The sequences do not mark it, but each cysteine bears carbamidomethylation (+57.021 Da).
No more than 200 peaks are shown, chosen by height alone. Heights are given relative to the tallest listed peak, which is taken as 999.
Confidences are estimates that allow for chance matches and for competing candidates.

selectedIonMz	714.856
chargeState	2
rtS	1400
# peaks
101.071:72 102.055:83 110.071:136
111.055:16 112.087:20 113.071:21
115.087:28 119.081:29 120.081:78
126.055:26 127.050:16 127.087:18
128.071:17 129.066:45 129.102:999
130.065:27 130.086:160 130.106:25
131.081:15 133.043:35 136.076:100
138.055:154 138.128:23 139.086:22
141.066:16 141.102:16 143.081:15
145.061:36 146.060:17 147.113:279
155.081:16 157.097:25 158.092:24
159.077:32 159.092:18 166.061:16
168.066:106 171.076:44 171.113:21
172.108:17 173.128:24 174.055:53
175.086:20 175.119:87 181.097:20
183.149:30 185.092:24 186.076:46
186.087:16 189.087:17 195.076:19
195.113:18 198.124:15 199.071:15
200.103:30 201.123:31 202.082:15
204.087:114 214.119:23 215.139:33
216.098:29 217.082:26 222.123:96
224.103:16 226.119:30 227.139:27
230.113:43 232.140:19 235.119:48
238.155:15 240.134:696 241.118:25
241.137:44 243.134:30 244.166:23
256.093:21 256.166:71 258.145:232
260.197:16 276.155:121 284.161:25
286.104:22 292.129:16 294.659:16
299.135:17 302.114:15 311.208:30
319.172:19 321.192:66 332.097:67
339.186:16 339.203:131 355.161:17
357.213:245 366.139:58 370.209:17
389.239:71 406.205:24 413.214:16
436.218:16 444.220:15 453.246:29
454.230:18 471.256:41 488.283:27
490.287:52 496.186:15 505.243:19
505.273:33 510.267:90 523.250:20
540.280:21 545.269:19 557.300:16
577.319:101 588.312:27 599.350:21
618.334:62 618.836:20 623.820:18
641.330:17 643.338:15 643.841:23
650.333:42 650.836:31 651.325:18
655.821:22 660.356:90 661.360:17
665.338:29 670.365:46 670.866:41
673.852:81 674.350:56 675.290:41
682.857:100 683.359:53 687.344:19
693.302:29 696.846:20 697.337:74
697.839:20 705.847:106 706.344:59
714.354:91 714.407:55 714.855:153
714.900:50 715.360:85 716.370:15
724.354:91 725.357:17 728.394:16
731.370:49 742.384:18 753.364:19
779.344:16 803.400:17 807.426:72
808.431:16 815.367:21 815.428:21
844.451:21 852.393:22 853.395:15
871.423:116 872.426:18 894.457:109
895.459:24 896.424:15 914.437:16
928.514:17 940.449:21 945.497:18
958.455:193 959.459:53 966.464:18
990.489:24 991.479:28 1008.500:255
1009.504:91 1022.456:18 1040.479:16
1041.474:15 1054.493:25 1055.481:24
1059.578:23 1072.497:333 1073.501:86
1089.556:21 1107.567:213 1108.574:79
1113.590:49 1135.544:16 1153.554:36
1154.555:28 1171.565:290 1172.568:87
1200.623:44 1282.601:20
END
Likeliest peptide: EKVNSFM(ox)STLEK
Assignment confidence: 99%
PTMs: oxidation on M7; Intensity explained: 62%; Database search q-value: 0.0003; Protein: Apolipoprotein A-IV (Apoa4, P06728); Protein positions: 349-360; Protein's organism: Mus musculus; Neutral mass: 1427.697 Da; Order not fixed by the main ion series: none
What each peak is:
y1-H2O+: 129.102
b2-H2O+: 240.134
y9+: 1072.497
y10+: 1171.565
y1+: 147.113
y9-CH4SO+: 1008.500
b3+: 357.213
b2+: 258.145
y10-CH4SO+: 1107.567
y8+: 958.455
y1-NH3+: 130.086
prec++: 714.855
b3-H2O+: 339.203
y2+: 276.155
y7+: 871.423
y8-CH4SO+: 894.457
prec-H2O++: 705.847
y5+: 577.319
prec-CH4SO++: 682.857
y9-CH4SO+ M+1: 1009.504
y6+: 724.354
y6-CH4SO+: 660.356
y10+ M+1: 1172.568
y9+ M+1: 1073.501
prec++ M+1: 715.360
a1+: 102.055
y10-CH4SO+ M+1: 1108.574
imm(F): 120.081
y7-CH4SO+: 807.426
y3+: 389.239
y11-CH4SO++: 618.334
prec-H2O++ M+1: 706.344
y8+ M+1: 959.459
prec-CH4SO++ M+1: 683.359
y4+: 490.287
internal ST-H2O: 171.076
b2-H2O+ M+1: 241.137
y11++: 650.333
b4+: 471.256
b10+: 1153.554
internal TL: 215.139
y11++ M+1: 650.836
internal LE: 243.134
b4-H2O+: 453.246
b10+ M+1: 1154.555
y1-H2O+ M+1: 130.106
b2-NH3+: 241.118
y9-H2O+: 1054.493
y9-NH3+: 1055.481
y8-CH4SO+ M+1: 895.459
internal VN: 214.119
b7+: 852.393
y8-H2O+: 940.449
b10-CH4SO+: 1089.556
b5-H2O+: 540.280
y11-CH4SO++ M+1: 618.836
b11+: 1282.601
b6-H2O+: 687.344
b9-H2O+: 1022.456
b4-NH3+: 454.230
y7+ M+1: 872.426
y6-CH4SO+ M+1: 661.360
internal ST: 189.087
y6+ M+1: 725.357
y11-H2O++: 641.330
b9+: 1040.479
y7-CH4SO+ M+1: 808.431
b10-H2O+: 1135.544
y7++: 436.218
b7+ M+1: 853.395
b9+ M+1: 1041.474
internal NS: 202.082
internal NSFM(ox): 496.186

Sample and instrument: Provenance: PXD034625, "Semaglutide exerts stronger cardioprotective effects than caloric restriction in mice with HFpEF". Source species: Mus musculus. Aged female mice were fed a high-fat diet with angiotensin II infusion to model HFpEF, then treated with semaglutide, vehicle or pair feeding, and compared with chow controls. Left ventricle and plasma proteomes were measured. Recorded for this sample: material: blood plasma. Digestion: trypsin. Ion dissociation was performed by HCD.